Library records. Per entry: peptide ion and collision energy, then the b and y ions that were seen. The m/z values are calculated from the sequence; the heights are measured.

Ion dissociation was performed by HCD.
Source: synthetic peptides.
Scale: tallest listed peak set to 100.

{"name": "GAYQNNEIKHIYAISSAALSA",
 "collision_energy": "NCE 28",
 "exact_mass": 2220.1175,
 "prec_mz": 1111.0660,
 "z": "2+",
 "mz_array": [177.087,290.171,292.129,420.188,519.277,534.231,606.309,634.823,716.354,751.873,777.316,808.415,851.931,890.400,895.447,930.966,953.494,966.484,1023.026,1066.542,1203.637,1268.638,1431.702,1502.739,1615.823,1702.855],
 "intensity_array": [4,4,9,3,2,3,6,3,7,21,3,29,14,6,12,37,2,100,46,26,4,15,9,9,15,2],
 "annotation": ["y2","y3","b3","b4","y6","b5","y7","b11++","b12++","b13++","b7","b14++","b15++","b8","b16++","b17++","y10","b18++","b19++","b20++","y12","b11","b12","b13","b14","b15"]}

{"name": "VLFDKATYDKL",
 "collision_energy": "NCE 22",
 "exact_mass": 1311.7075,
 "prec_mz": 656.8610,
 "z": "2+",
 "mz_array": [132.102,213.160,260.197,360.228,375.224,475.255,538.287,550.785,591.314,603.350,607.327,639.335,674.387,710.372,775.435,838.467,938.498,953.494,1053.525,1100.562,1213.646],
 "intensity_array": [4,67,37,8,8,19,10,100,48,13,41,19,12,19,11,22,12,29,58,82,4],
 "annotation": ["y1","b2","y2","b3","y3","b4","y4","y9++","b10++","b5","y10++","y5","b6","y6","b7","y7","b8","y8","b9","y9","y10"]}

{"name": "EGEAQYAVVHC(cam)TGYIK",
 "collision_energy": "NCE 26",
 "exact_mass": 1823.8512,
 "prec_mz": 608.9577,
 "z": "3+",
 "mz_array": [147.113,187.071,260.197,316.114,439.713,489.247,538.781,574.300,581.329,655.832,719.861,741.360,755.380,819.901,848.412,878.419,977.487,1076.556,1147.593],
 "intensity_array": [3,3,1,3,7,11,19,37,2,100,30,5,33,6,6,10,6,2,1],
 "annotation": ["y1","b2","y2","b3","y7++","y8++","y9++","y10++","y5","y11++","y12++","y6","y13++","y14++","y15++","y7","y8","y9","y10"]}

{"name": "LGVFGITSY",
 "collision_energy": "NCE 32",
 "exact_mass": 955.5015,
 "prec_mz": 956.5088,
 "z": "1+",
 "mz_array": [171.113,182.081,269.113,270.181,370.161,417.250,474.271,540.266,587.355,687.335,688.403,775.435],
 "intensity_array": [14,14,25,47,31,14,100,9,23,10,14,7],
 "annotation": ["b2","y1","y2","b3","y3","b4","b5","y5","b6","y6","b7","b8"]}

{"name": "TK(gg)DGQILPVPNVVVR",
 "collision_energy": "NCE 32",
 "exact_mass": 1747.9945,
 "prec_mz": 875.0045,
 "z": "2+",
 "mz_array": [175.119,344.193,373.256,459.220,516.241,644.300,683.420,757.384,782.488,870.468,879.541,992.625,1066.589,1105.709,1233.768,1290.789,1405.816],
 "intensity_array": [8,7,4,10,2,5,29,9,3,9,100,45,4,26,2,15,20],
 "annotation": ["y1","b2","y3","b3","b4","b5","y6","b6","y7","b7","y8","y9","b9","y10","y11","y12","y13"]}

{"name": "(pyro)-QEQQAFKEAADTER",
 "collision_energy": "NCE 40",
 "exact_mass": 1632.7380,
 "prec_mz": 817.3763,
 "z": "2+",
 "mz_array": [175.119,241.082,304.162,369.140,405.209,460.228,497.199,520.236,568.236,591.273,662.310,791.353,919.448,972.442,1066.516,1137.553,1265.612],
 "intensity_array": [47,45,7,100,82,4,47,12,24,17,51,51,42,2,35,25,4],
 "annotation": ["y1","b2","y2","b3","y3","y8++","b4","y4","b5","y5","y6","y7","y8","b8","y9","y10","y11"]}

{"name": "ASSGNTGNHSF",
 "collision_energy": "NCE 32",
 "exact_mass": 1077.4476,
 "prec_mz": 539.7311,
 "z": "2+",
 "mz_array": [159.076,166.086,253.118,390.177,460.696,504.220,561.242,662.289,776.332,833.354,920.386,1007.418],
 "intensity_array": [65,16,21,41,10,21,75,71,44,83,100,19],
 "annotation": ["b2","y1","y2","y3","y9++","y4","y5","y6","y7","y8","y9","y10"]}

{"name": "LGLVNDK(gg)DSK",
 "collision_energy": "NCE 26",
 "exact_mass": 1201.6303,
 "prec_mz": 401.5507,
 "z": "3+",
 "mz_array": [147.113,171.113,234.145,284.197,349.172,353.672,383.265,410.693,460.228,516.770,545.280,591.310,612.335,706.337,820.380,919.448],
 "intensity_array": [13,49,68,23,30,7,5,10,48,45,47,18,3,37,100,46],
 "annotation": ["y1","b2","y2","b3","y3","y5++","b4","y6++","y7++","y8++","y9++","y4","b6","y5","y6","y7"]}

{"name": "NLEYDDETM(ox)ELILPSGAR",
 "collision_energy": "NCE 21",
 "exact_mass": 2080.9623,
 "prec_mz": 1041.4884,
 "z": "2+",
 "mz_array": [175.119,228.134,303.178,357.177,390.210,487.262,520.240,600.346,635.267,713.430,750.294,826.515,879.337,927.925,955.557,980.384,1102.593,1127.420,1203.640,1256.462,1332.683,1369.546,1447.710,1482.630,1562.737,1595.714,1725.800],
 "intensity_array": [2,9,2,8,2,100,2,61,2,10,2,4,2,2,3,1,3,1,4,3,1,8,3,17,4,14,4],
 "annotation": ["y1","b2","y3","b3","y4","y5","b4","y6","b5","y7","b6","y8","b7","y16++","y9","b8","y10","b9","y11","b10","y12","b11","y13","b12","y14","b13","y15"]}

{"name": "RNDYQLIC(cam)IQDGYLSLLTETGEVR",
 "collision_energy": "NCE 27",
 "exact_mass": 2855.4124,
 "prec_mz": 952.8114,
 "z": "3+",
 "mz_array": [175.119,274.187,386.178,452.740,460.251,532.253,549.242,561.299,652.824,677.300,690.342,738.849,790.384,791.389,820.380,876.922,903.468,904.473,920.438,976.980,977.483,1017.557,1063.499,1104.589,1176.583,1217.674,1304.642,1419.669,1437.758,1476.690],
 "intensity_array": [12,13,5,4,17,5,4,28,5,18,33,17,28,86,18,6,80,100,11,4,7,28,17,60,22,31,9,8,7,8],
 "annotation": ["y1","y2","b3","y8++","y4","b8++","b4","y5","b10++","b5","y6","b12++","b6","y7","b13++","b14++","b7","y8","b15++","b16++","y17++","y9","b8","y10","b9","y11","b10","b11","y13","b12"]}

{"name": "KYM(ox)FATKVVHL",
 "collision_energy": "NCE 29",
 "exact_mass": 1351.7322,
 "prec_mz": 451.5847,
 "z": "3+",
 "mz_array": [132.102,220.104,234.152,269.161,292.166,298.200,329.157,348.724,368.229,379.681,384.242,439.201,457.777,467.298,493.262,531.294,542.797,586.269,595.393,611.326,612.826,657.307,696.440,758.354,767.477,886.449,914.546],
 "intensity_array": [89,5,3,100,5,16,2,15,33,3,5,21,15,57,15,23,26,26,34,51,51,11,28,11,13,5,15],
 "annotation": ["y1","b3++","y4++","y2","b2","y5++","b5++","y6++","y3","b6++","y7++","b3","y8++","y4","b8++","y9++","b9++","b4","y5","b10++","y10++","b5","y6","b6","y7","b7","y8"]}